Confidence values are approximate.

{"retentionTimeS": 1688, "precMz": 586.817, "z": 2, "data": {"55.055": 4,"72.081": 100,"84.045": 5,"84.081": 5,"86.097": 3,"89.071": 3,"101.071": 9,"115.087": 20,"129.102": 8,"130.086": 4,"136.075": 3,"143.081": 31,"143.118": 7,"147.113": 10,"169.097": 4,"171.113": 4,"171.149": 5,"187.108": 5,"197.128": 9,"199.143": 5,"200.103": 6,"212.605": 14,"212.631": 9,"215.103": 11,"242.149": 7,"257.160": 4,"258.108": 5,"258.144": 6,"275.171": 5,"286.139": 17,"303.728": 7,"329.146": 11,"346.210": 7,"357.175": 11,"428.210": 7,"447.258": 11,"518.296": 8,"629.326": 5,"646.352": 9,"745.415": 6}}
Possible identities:
1. AAVDAVQATAQK	99%
Mods: none
Chemical formula: C49H85N15O18
Backbone bonds with an ion: 10 of 11
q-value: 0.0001
From protein: Exopolysaccharide export protein/domain GumC/Wzc1 (GumC) (R53137_KAKDMLNK_00104, A0ABN9YNG7)
Protein positions: 3175-3186
Taxon: Fructobacillus tropaeoli
Observed mass: 1171.619 Da
Residues the ladder does not order: none
Fragment annotation: y(1) 147.113, y(2) 275.171, y(3) 346.210, y(4) 447.258, y(5) 518.296, y(6) 646.352, y(7) 745.415, b(2) 143.081, b(3) 242.149, b(4) 357.175, b(5) 428.210, y(1)-H2O 129.102, y(1)-NH3 130.086, y(2)-H2O 257.160, y(2)-NH3 258.144, y(6)-NH3 629.326, a(2) 115.087, internal AV-CO 143.118, internal AV 171.113, internal VD-CO 187.108, internal QA 200.103, internal VD 215.103, internal AVD 286.139, V immonium 72.081, Q-NH3 immonium 84.045, K-NH3 immonium 84.081, Q immonium 101.071

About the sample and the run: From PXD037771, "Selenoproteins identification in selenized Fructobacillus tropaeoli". The biological source of the sample is Fructobacillus tropaeoli. Sample conditions: strain: CRL 2034; material: cell-free extract; medium: MRSf; time: 24 h growth; extract: size-exclusion chromatography selenium peak fraction, trypsin digest. Proteolysis: trypsin. How were the spectra acquired? On Q Exactive HF, using HCD.